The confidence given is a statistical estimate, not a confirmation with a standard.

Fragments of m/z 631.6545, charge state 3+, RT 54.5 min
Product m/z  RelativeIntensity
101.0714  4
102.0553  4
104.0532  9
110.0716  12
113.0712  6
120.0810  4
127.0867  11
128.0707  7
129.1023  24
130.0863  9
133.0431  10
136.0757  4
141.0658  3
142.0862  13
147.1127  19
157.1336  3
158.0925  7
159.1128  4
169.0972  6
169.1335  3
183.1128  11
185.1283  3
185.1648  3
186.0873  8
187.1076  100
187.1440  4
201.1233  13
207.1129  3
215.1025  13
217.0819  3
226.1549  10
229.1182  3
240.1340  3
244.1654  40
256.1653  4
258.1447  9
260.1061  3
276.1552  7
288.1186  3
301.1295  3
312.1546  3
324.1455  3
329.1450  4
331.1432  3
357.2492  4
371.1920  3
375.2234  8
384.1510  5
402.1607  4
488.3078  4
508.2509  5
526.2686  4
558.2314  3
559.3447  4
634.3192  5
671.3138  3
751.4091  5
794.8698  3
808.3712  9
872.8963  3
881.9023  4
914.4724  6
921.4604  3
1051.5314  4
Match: DVNADTILHYHQELPK
ID confidence: 0.99
PTMs: none; Molecular formula: C84H129N23O27; Calculated mass: 1891.9428 Da; Error: -0.6 ppm; Bonds covered: 8 of 15; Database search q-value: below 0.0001; Observed mass: 1891.942 Da
Fragment matches: 187.11 [a2], 244.17 [y2], 129.10 [y1-H2O], 147.11 [y1], 215.10 [b2], 110.07 [imm(H)], 226.15 [y2-H2O], 130.09 [y1-NH3], 186.09 [int. NA], 158.09 [int. NA-CO], 914.47 [y7], 751.41 [y6], 508.25 [int. HQEL], 402.16 [int. NADT], 526.27 [y8++], 1051.53 [y8], 329.15 [b3], 357.25 [y3], 101.07 [imm(Q)], 136.08 [imm(Y)], 102.06 [imm(E)], 301.13 [int. HY], 558.23 [int. YHQE], 371.19 [int. QEL], 288.12 [int. ADT], 217.08 [int. DT]

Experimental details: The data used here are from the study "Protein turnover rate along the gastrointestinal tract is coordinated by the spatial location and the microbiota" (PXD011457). The origin of the sample is Mus musculus. Sample conditions: fraction: SAX fraction pH 3. The sample was digested using trypsin. Fragmentation method: HCD.